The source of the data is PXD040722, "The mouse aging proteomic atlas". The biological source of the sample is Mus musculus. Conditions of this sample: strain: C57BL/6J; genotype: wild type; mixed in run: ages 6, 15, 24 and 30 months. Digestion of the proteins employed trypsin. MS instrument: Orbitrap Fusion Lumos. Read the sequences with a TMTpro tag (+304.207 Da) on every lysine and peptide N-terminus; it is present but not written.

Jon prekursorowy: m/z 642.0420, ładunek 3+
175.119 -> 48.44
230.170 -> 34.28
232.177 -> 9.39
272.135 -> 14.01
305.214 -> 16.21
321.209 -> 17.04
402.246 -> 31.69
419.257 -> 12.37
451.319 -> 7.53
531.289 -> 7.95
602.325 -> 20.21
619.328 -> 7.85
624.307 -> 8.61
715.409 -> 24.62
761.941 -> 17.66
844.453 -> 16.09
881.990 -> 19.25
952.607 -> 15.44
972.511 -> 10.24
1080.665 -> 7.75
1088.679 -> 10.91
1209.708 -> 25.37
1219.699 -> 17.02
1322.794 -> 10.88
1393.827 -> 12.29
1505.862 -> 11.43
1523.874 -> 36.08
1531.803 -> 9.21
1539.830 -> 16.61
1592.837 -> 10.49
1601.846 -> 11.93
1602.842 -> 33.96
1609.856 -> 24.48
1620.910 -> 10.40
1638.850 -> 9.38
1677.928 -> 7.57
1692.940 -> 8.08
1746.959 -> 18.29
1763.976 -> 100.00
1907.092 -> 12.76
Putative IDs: {"NTKQEIAEINR": "secure"}
Modifications: only the fixed ones
Mass error: +0.4 ppm
Intensity explained: 41%
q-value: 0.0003
Stretches of unproven order: T2-K3, I9-N10
Fragment ions:
y1 175.12
y2-NH3 272.14
cleaved tag 305.21
y3 402.25
b1 419.26
y4 531.29
y5 602.33
y6 715.41
b8++ 761.94
y7 844.45
b3 952.61
y8 972.51
b4 1080.67
b5 1209.71
b6 1322.79
b7 1393.83
y10 1505.86